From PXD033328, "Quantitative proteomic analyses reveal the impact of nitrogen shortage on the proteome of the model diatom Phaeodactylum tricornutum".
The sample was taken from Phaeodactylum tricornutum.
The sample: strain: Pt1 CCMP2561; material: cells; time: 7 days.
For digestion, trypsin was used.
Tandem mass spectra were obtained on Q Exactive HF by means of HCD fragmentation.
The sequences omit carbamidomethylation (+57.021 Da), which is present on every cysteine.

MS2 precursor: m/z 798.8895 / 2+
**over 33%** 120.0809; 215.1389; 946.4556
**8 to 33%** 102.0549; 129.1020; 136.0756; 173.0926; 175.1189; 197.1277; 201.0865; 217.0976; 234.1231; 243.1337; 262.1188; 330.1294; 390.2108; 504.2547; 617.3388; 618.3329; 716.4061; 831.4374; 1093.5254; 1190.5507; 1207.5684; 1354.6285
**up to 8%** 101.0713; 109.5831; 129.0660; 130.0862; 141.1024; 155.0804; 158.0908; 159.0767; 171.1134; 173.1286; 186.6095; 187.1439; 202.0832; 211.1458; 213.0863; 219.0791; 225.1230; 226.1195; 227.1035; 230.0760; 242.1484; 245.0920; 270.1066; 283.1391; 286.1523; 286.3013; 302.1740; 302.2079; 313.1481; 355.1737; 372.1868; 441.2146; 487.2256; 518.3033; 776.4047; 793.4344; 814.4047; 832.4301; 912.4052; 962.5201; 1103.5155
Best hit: EIFNFDDVLNSQR
Match confidence: 0.99
Not ruled out: nothing close
Chemical formula: C70H105N19O24 | Monoisotopic mass: 1595.7580 Da | Intensity explained: 72% | Cleavages seen: 9 of 12 | Species: Phaeodactylum tricornutum | Order taken from the database: E1-I2, F3-N4, S11-Q12
Matched peaks:
175.1189 → y1
390.2108 → y3
617.3388 → y5
716.4061 → y6
831.4374 → y7
946.4556 → y8
1354.6285 → y11
243.1337 → b2
504.2547 → b4
1093.5254 → b9
1207.5684 → b10
158.0908 → y1-NH3
286.1523 → y2-NH3
814.4047 → y7-NH3
225.1230 → b2-H2O
372.1868 → b3-H2O
487.2256 → b4-NH3
1190.5507 → b10-NH3
102.0549 → a1
215.1389 → a2
202.0832 → int(NS)
234.1231 → int(FN-CO)
262.1188 → int(FN)
330.1294 → int(DDV)
101.0713 → Imm-Q
120.0809 → Imm-F